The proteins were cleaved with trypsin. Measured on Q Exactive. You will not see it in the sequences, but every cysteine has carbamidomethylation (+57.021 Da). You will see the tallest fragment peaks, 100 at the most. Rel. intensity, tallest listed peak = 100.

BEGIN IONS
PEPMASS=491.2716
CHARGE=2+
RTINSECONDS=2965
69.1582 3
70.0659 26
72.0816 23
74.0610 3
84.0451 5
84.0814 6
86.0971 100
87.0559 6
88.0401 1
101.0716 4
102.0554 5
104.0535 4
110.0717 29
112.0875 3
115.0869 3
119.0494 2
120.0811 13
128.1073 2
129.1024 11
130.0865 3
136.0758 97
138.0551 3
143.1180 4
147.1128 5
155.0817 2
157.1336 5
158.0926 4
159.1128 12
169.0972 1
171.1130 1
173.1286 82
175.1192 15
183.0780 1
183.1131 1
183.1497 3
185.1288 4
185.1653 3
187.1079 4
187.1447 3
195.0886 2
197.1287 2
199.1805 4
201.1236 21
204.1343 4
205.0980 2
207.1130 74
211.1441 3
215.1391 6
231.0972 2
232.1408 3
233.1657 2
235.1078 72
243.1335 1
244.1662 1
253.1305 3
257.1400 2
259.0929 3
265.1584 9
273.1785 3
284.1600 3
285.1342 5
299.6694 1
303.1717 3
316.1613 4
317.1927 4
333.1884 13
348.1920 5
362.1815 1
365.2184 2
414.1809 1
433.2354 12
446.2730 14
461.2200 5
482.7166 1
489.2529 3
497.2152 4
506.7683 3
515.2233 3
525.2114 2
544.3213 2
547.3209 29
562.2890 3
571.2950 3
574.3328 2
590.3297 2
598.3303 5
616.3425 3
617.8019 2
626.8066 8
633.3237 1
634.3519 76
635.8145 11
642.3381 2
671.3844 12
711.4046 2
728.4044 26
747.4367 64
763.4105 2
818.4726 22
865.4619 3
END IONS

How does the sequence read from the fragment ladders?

Taking the precursor at m/z 491.2716 with its charge of 2+, we get a neutral mass of 980.529 Da.

Starting from water plus a proton (19.018), the y series reads from the C-terminus:
y1 175.1192: +156.1014 = R
y2 232.1408: +57.0216 = G
y3 333.1884: +101.0476 = T
y4 446.2730: +113.0846 = L/I
y5 547.3209: +101.0479 = T
y6 634.3519: +87.0310 = S
y7 747.4367: +113.0848 = L/I
y8 818.4726: +71.0359 = A
From the last y ion to the intact peptide (MH+): 163.06 = Y

b series, N-terminal end first, starting from the mass of a proton (1.007):
b2 235.1078: +234.1005 = a gap, perhaps A + Y, or F + S, or H + P
b3 348.1920: +113.0842 = L/I

It matches YALSTITGR, which is 980.529 Da by calculation. The ladders do not distinguish L from I.

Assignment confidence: 99%
Ions assigned: 74.0610 -> immonium T; 86.0971 -> immonium L/I; 112.0875 -> immonium R-NH3; 136.0758 -> immonium Y; 157.1336 -> internal-AL-CO; 158.0926 -> y1-NH3; 173.1286 -> internal-LS-CO; 175.1192 -> y1; 183.1131 -> internal-LS-H2O; 185.1288 -> internal-AL; 187.1447 -> internal-TI-CO; 197.1287 -> internal-TI-H2O; 201.1236 -> internal-LS; 207.1130 -> a2; 215.1391 -> internal-TI; 232.1408 -> y2; 235.1078 -> b2; 265.1584 -> y5-H2O^2+; 316.1613 -> y3-NH3; 333.1884 -> y3; 348.1920 -> b3; 365.2184 -> y7-H2O^2+; 446.2730 -> y4; 547.3209 -> y5; 616.3425 -> y6-H2O; 634.3519 -> y6; 747.4367 -> y7; 818.4726 -> y8